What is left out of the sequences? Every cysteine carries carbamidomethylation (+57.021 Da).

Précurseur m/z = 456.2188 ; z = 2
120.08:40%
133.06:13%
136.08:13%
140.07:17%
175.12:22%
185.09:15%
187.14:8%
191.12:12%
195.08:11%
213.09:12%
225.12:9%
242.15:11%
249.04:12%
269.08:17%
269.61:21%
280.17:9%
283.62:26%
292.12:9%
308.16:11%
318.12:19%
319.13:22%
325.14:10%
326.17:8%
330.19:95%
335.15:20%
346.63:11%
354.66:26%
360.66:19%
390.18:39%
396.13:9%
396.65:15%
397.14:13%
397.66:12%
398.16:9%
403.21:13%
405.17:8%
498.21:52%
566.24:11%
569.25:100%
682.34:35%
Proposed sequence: FASDAAMAK
Certainty: about even
Alternative assignments: none close
Observed mass: 910.423 Da
Explained peaks: F immonium = 120.08, a2 = 191.12, y4-17 = 403.21

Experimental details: The material is from Mycobacterium tuberculosis H37Rv. Protease used: trypsin. Instrument for these spectra: Orbitrap Eclipse.